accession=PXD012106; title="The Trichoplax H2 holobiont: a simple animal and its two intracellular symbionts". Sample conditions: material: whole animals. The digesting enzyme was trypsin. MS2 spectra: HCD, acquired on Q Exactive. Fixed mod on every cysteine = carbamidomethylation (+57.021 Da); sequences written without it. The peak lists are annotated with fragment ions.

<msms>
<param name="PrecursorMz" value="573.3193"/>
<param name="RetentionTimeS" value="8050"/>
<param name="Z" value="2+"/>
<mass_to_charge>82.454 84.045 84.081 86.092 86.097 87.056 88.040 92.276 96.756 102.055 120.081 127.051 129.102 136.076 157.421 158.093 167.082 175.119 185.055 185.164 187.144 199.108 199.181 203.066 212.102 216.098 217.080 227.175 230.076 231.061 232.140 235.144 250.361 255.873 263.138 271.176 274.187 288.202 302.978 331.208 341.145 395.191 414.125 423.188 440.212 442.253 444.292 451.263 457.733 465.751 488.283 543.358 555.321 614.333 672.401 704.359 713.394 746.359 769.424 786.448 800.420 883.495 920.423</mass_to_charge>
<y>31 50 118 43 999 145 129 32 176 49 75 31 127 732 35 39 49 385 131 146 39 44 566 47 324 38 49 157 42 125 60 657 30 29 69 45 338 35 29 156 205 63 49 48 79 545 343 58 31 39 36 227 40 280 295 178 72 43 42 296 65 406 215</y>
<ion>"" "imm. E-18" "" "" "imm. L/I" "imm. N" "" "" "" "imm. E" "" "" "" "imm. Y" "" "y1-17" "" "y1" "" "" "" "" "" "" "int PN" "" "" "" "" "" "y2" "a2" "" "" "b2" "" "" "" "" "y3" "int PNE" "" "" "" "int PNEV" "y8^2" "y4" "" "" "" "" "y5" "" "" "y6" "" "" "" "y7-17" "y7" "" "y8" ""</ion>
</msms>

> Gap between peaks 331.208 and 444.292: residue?
With a residue mass of 113.084, leucine or isoleucine (L/I) matches the gap of 113.084.

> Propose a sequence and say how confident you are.
VYPNEVIVGR [99%]

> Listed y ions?
y1, y2, y3, y4, y5, y6, y7 and y8.

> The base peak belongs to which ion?
m/z 86.097: imm. L/I, the immonium ion of leucine or isoleucine.

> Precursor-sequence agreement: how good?
m/z calculated: 573.3193. Resulting error: 0.0 ppm.

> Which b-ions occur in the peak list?
b2.